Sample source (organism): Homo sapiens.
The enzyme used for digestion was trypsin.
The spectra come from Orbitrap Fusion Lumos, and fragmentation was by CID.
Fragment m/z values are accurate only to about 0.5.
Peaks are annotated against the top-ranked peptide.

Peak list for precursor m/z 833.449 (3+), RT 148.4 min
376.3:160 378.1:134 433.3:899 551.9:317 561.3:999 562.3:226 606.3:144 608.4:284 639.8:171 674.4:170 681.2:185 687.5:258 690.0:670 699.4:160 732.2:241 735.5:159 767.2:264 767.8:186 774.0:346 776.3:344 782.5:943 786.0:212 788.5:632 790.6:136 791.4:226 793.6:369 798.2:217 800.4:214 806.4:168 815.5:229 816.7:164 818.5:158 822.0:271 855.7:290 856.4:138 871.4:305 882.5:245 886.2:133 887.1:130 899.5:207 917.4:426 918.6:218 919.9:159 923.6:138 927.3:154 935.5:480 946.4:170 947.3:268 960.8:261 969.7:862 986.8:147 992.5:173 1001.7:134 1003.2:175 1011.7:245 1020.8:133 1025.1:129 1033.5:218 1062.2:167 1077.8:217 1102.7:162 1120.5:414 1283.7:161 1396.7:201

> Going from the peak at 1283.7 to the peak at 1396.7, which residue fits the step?
Taking the difference yields 113.0, in agreement with leucine or isoleucine (L/I), residue mass 113.1.

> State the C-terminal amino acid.
It is lysine (K).

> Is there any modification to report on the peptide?
Yes, the peptide has a TMT 6/10/11-plex tag on K20.

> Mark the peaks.
y1 +K[TMT6plex]	376.3
y2 +G	433.3
y3 +Q	561.3
y4 +L	674.4
y5 +N	788.5
y8 +SNI	1102.7
y9(2+) +L	608.4
y10(2+) +Y	690.0
y12(2+) +GQ	782.5
y14(2+) +TV	882.5
y15(2+) +E	947.3
y16(2+) +E	1011.7
b3 +TYI	378.1
b5 +VE	606.3
b6 +E	735.5
b8 +TV	935.5
b9 +G	992.5
b10 +Q	1120.5
b11 +Y	1283.7
b12 +L	1396.7
b15(2+) +SNI	856.4
b17(2+) +NL	969.7
b18(2+) +Q	1033.5
b19(2+) +G	1062.2
b8-H2O	917.4
b14-H2O(2+)	790.6
b10-H2O(2+) or y8(2+)	551.9
y3 13C	562.3
b8-H2O 13C	918.6

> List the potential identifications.
1. TYIVEETVGQYLSNINLQGK[TMT6plex] (confidence 99%)

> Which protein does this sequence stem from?
Protein odr-4 homolog (ODR4, Q5SWX8), residues 4 to 23.